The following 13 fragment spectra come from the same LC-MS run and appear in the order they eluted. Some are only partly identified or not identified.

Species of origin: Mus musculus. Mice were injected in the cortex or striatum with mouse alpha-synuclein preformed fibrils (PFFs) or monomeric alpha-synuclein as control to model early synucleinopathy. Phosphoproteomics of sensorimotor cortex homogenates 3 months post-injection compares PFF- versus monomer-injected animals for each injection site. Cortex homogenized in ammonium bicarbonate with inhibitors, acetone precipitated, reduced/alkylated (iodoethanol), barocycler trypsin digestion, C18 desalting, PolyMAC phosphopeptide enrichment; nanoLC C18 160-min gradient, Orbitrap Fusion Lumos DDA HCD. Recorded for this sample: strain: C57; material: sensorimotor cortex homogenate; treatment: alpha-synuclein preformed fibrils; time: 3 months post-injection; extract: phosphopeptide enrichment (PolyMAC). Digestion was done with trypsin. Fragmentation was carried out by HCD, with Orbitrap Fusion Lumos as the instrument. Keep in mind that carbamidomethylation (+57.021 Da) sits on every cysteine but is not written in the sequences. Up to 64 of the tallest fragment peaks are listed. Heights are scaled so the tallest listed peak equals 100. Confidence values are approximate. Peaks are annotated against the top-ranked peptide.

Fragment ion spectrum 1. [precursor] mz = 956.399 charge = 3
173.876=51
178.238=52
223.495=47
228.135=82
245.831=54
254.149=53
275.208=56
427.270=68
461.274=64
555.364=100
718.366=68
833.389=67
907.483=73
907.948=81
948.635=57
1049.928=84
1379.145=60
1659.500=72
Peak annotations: 275.208 (y(2)), 461.274 (y(4)), 718.366 (y(6)), 833.389 (y(7)), 427.270 (b(4)), 555.364 (b(5)), 254.149 (PGV internal)
Best candidate: KNLAKPGVTSTS[Phospho]DS[Phospho]EDEDDQEGEKK - doubtful; alternatively KNLAKPGVTS[Phospho]TSDS[Phospho]EDEDDQEGEKK - doubtful; alternatively KNLAKPGVTS[Phospho]TS[Phospho]DSEDEDDQEGEKK - doubtful; alternatively KNLAKPGVT[Phospho]STSDS[Phospho]EDEDDQEGEKK - doubtful

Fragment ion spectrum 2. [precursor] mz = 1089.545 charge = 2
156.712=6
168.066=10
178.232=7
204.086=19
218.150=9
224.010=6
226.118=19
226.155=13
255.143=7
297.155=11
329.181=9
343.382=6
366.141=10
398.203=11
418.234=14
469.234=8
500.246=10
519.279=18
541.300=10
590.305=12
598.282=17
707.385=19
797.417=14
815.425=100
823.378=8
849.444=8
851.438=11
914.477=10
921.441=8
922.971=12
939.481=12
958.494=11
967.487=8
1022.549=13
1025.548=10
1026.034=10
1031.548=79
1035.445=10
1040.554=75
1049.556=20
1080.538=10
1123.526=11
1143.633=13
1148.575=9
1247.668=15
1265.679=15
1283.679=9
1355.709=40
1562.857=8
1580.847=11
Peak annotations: 218.150 (y(2)), 418.234 (y(4)), 519.279 (y(5)), 590.305 (y(6)), 815.425 (y(8)), 914.477 (y(9)), 1143.633 (y(11)), 1355.709 (y(13)), 1580.847 (y(15)), 823.378 (b(8)), 1035.445 (b(10)), 329.181 (y(3)-18), 797.417 (y(8)-18), 1025.548 (y(10)-17), 1562.857 (y(15)-18), 255.143 (b(3)-18), 500.246 (b(6)-98), 469.234 (b(10)-98^2+), 1265.679 (b(13)-98), 967.487 (b(20)-98^2+), 1040.554 (p-98^2+), 1080.538 (p-18^2+), 226.118 (PQ internal), 226.155 (PK internal), 297.155 (PQA internal), 398.203 (PQAT internal), 598.282 (PQATAE internal)
Best candidate: GKSASS[Phospho]PKPDTKVPQATAEAK - tentative; alternatively GKS[Phospho]ASSPKPDTKVPQATAEAK - doubtful; alternatively GKSAS[Phospho]SPKPDTKVPQATAEAK - doubtful
Taxon: Mus musculus

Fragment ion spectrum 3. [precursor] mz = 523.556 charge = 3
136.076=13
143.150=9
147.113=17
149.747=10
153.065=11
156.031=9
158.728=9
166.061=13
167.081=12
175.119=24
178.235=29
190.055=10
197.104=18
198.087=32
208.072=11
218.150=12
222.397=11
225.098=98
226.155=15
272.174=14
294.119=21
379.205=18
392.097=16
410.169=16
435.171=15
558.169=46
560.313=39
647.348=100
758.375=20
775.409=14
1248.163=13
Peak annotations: 175.119 (y(1)), 560.313 (y(5)), 647.348 (y(6)), 775.409 (y(7)), 225.098 (b(2)), 392.097 (b(3)), 758.375 (y(7)-17), 379.205 (y(7)-18^2+), 294.119 (b(3)-98), 558.169 (b(5)-18), 197.104 (a(2))
Best candidate: SHS[Phospho]PSMSQSGSQLR - fairly confident
Molecular formula: C58H98N21O26PS
Calculated monoisotopic mass: 1567.6450 Da
Taxon: Mus musculus
Order not fixed by the main ion series: S1-H2, P4-S7, G10-L13

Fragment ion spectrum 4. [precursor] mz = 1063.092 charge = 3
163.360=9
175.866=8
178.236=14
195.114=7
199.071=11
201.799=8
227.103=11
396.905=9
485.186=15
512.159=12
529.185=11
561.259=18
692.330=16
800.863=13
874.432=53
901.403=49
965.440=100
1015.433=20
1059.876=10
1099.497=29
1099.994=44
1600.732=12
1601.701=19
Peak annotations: no assignments
Best candidate: not identified

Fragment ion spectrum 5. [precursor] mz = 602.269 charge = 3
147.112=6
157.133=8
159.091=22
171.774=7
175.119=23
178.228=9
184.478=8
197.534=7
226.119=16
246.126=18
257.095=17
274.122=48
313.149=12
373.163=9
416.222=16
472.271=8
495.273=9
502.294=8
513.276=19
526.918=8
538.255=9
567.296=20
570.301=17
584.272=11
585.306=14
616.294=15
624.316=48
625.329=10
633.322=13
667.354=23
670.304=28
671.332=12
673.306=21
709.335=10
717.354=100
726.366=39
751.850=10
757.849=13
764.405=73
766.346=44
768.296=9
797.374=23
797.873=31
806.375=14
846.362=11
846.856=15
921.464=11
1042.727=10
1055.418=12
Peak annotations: 175.119 (y(1)), 416.222 (y(4)), 513.276 (y(5)), 570.301 (y(6)), 667.354 (y(7)), 764.405 (y(8)), 616.294 (y(12)^2+), 673.306 (y(13)^2+), 766.346 (y(14)^2+), 846.362 (y(15)^2+), 274.122 (b(2)), 495.273 (y(5)-18), 567.296 (y(12)-98^2+), 624.316 (y(13)-98^2+), 717.354 (y(14)-98^2+), 797.374 (y(15)-98^2+), 246.126 (a(2)), 159.091 (immonium W), 797.873 (y(15)-98^2+ 13C)
Best candidate: LCWNGSRS[Phospho]PPGPPGSR - fairly confident; alternatively LCWNGS[Phospho]RSPPGPPGSR - doubtful
Molecular formula: C73H114N25O25PS
Calculated monoisotopic mass: 1803.7876 Da
Taxon: Mus musculus
Order not fixed by the main ion series: G5-S8, P13-S15

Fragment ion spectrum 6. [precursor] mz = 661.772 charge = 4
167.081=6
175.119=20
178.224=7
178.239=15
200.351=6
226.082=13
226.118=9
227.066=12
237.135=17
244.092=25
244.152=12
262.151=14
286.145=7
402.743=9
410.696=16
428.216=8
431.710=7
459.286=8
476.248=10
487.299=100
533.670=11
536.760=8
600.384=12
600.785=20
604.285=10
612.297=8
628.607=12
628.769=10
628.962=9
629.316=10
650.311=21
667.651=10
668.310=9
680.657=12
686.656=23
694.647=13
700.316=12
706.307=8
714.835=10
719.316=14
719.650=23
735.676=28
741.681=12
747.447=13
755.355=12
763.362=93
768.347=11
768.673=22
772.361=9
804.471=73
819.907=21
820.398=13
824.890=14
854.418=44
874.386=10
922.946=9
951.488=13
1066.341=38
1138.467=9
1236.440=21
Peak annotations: 175.119 (y(1)), 262.151 (y(2)), 226.118 (y(5)^3+), 536.760 (y(8)^2+), 600.785 (y(9)^2+), 650.311 (y(10)^2+), 714.835 (y(11)^2+), 763.362 (y(12)^2+), 819.907 (y(13)^2+), 244.092 (b(2)), 854.418 (y(14)-98^2+), 922.946 (y(15)-98^2+), 226.082 (b(2)-18), 227.066 (b(2)-17)
Best candidate: DQFGS[Phospho]SHS[Phospho]LPEVQQHMREESR - tentative; alternatively DQFGSS[Phospho]HS[Phospho]LPEVQQHMREESR - tentative
Taxon: Mus musculus

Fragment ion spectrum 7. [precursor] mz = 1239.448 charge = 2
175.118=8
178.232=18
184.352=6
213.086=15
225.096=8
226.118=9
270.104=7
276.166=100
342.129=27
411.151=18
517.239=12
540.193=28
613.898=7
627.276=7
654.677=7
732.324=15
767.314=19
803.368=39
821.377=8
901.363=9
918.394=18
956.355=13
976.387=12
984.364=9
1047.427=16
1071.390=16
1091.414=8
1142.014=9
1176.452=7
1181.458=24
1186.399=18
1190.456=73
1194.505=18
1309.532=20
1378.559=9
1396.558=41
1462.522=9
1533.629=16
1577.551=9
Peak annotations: 175.118 (y(1)), 276.166 (y(2)), 411.151 (b(4)), 540.193 (b(5)), 984.364 (b(8)), 1071.390 (b(9)), 1186.399 (b(10)), 1462.522 (b(12)), 1577.551 (b(13)), 517.239 (y(5)-98), 732.324 (y(7)-98), 803.368 (y(8)-98), 918.394 (y(9)-98), 1047.427 (y(10)-98), 1194.505 (y(11)-98), 1309.532 (y(12)-98), 1396.558 (y(13)-98), 1533.629 (y(14)-98), 767.314 (y(14)-98^2+), 1091.414 (y(19)-98^2+), 956.355 (a(8)), 1190.456 (p-98^2+), 213.086 (PD internal), 225.096 (HS internal), 342.129 (PDE internal)
Best candidate: [Gln->pyro-Glu]-QSPDEFCHSDFEDASQGS[Phospho]DTR - leaning; alternatively [Gln->pyro-Glu]-QSPDEFCHSDFEDAS[Phospho]QGSDTR - doubtful
Taxon: Mus musculus

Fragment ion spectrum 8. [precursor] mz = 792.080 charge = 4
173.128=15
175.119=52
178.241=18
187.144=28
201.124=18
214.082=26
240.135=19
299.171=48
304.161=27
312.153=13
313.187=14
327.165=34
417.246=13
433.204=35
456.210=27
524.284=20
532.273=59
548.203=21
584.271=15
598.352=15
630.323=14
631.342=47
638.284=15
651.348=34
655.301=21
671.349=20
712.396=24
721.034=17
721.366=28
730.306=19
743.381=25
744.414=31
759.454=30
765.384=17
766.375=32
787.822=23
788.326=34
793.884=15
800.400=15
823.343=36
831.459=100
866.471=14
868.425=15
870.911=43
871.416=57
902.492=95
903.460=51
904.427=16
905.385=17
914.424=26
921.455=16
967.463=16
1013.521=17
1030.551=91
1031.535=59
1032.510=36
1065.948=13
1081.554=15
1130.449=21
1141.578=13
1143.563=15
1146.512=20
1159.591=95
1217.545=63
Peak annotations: 175.119 (y(1)), 304.161 (y(2)), 417.246 (y(3)), 651.348 (y(5)), 766.375 (y(6)), 1146.512 (y(9)), 638.284 (y(10)^2+), 598.352 (b(6)), 712.396 (b(7)), 866.471 (b(9)), 730.306 (y(12)-98^2+), 823.343 (y(14)-98^2+), 787.822 (p-17^4+)
Best candidate: GLKEGINPGYDDYADS[Phospho]DEDQHDAYLER - fairly confident
Molecular formula: C131H190N35O55P
Calculated monoisotopic mass: 3164.2884 Da
Taxon: Mus musculus
Order not fixed by the main ion series: G1-I6, P8-G9, Y10-D17, D19-H21, A23-Y24

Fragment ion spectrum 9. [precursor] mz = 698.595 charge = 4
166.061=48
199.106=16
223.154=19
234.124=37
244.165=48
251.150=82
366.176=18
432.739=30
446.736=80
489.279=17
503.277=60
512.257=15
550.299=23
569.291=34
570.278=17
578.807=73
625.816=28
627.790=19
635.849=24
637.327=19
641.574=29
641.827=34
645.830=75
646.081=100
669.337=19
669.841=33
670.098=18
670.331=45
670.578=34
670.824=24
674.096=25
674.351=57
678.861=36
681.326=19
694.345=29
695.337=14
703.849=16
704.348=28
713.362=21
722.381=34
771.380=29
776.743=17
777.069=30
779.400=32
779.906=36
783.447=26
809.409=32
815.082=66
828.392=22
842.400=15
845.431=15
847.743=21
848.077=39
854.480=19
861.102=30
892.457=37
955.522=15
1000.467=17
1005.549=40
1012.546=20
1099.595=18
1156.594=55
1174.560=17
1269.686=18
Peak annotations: 244.165 (y(2)), 627.790 (y(12)^2+), 771.380 (y(15)^2+), 828.392 (y(16)^2+), 809.409 (y(22)^3+), 847.743 (y(23)^3+), 251.150 (b(2)), 366.176 (b(3)), 892.457 (b(7)), 446.736 (b(7)^2+), 1005.549 (b(8)), 503.277 (b(8)^2+), 625.816 (b(10)^2+), 669.337 (b(11)^2+), 704.348 (b(20)^3+), 783.447 (y(7)-98), 854.480 (y(8)-98), 955.522 (y(9)-98), 1012.546 (y(10)-98), 1099.595 (y(11)-98), 550.299 (y(11)-98^2+), 1156.594 (y(12)-98), 578.807 (y(12)-98^2+), 1269.686 (y(13)-98), 678.861 (y(14)-98^2+), 722.381 (y(15)-98^2+), 779.400 (y(16)-98^2+), 703.849 (b(12)-18^2+), 223.154 (a(2)), 674.096 (p-98^4+), 694.345 (p-17^4+), 674.351 (p-98^4+ 13C), 779.906 (y(16)-98^2+ 13C), 848.077 (y(23)^3+ 13C)
Best candidate: IHDLREQLMNSSLGSGTASLRS[Phospho]NPK - leaning; alternatively IHDLREQLMNSSLGSGTAS[Phospho]LRSNPK - doubtful
Taxon: Mus musculus

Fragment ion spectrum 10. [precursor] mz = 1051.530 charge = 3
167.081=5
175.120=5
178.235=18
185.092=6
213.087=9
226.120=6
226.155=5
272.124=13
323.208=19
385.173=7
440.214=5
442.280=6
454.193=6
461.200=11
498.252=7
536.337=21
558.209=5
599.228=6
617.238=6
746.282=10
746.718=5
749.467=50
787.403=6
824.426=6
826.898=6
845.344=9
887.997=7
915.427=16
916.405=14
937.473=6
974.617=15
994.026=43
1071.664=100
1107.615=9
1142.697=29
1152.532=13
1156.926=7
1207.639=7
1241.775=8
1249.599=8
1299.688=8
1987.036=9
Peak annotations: 175.120 (y(1)), 442.280 (y(4)), 749.467 (y(7)), 974.617 (y(9)), 1071.664 (y(10)), 536.337 (y(10)^2+), 1142.697 (y(11)), 1241.775 (y(12)), 887.997 (y(17)^2+), 1987.036 (y(19)), 994.026 (y(19)^2+), 185.092 (b(2)-18), 272.124 (b(3)-18), 213.087 (PD internal), 226.155 (PK internal), 323.208 (PPK internal), 385.173 (PSAE internal), 498.252 (PSAEL internal), 617.238 (PDSTSE internal)
Best candidate: TTSVS[Phospho]PSAELLPDSTSEEVAPPKPPLPGIR - tentative; alternatively TTS[Phospho]VSPSAELLPDSTSEEVAPPKPPLPGIR - doubtful; alternatively TT[Phospho]SVSPSAELLPDSTSEEVAPPKPPLPGIR - doubtful; alternatively TTSVSPS[Phospho]AELLPDSTSEEVAPPKPPLPGIR - doubtful
Taxon: Mus musculus

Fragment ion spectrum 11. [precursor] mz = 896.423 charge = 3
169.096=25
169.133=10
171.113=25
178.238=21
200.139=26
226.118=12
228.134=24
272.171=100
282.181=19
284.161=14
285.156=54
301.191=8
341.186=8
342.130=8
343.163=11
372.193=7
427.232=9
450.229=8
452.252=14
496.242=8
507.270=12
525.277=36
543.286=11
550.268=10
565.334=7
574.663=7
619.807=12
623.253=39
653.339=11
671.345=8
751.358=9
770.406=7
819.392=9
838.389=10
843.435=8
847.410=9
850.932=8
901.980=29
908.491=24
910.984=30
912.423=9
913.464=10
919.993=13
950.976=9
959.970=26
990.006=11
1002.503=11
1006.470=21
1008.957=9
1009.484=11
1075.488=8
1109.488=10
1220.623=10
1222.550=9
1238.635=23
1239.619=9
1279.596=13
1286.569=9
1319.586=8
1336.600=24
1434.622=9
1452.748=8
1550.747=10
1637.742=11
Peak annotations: 272.171 (y(2)), 623.253 (y(5)), 751.358 (y(6)), 838.389 (y(7)), 1006.470 (y(9)), 1008.957 (y(19)^2+), 171.113 (b(2)), 285.156 (b(3)), 671.345 (b(7)), 525.277 (y(5)-98), 908.491 (y(9)-98), 1075.488 (y(10)-98), 1222.550 (y(11)-98), 1279.596 (y(12)-98), 1336.600 (y(13)-98), 1550.747 (y(15)-98), 819.392 (y(16)-98^2+), 959.970 (y(19)-98^2+), 496.242 (b(5)-17), 169.096 (PA internal), 200.139 (LN-28 internal), 228.134 (LN internal), 282.181 (PAL internal), 343.163 (NLD internal)
Best candidate: GLNLDGTPALSTLGGFS[Phospho]PASKPSS[Phospho]PR - fairly confident
Molecular formula: C110H181N31O43P2
Calculated monoisotopic mass: 2686.2405 Da
Taxon: Mus musculus
Order not fixed by the main ion series: G1-L2, L4-T7, P8-S17, P18-A19, P22-S24, P25-R26

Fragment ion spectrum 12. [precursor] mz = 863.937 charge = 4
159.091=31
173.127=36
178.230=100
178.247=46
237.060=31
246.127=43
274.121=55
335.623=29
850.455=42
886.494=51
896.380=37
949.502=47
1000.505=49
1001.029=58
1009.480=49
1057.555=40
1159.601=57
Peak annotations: 886.494 (y(7)), 1159.601 (y(10)), 850.455 (y(15)^2+), 1000.505 (y(18)^2+), 1009.480 (b(9))
Best candidate: LDTNTSTYLMSLLANDTLNIVASDHRPFTTK - tentative

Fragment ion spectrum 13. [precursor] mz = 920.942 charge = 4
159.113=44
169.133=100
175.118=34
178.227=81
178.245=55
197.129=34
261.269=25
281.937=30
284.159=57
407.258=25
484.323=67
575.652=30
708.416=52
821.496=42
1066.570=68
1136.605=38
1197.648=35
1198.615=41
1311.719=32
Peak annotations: 175.118 (y(1)), 484.323 (y(4)), 708.416 (y(6)), 821.496 (y(7)), 1066.570 (y(9)), 284.159 (b(3)), 159.113 (a(2)), 169.133 (VP-28 internal), 197.129 (VP internal)
Best candidate: SVPVSSGGEGETSPHSLEAS[Phospho]PLGQLMNMLSHPVIR - doubtful; alternatively SVPVSSGGEGETS[Phospho]PHSLEASPLGQLMNMLSHPVIR - doubtful; alternatively SVPVSSGGEGETSPHS[Phospho]LEASPLGQLMNMLSHPVIR - doubtful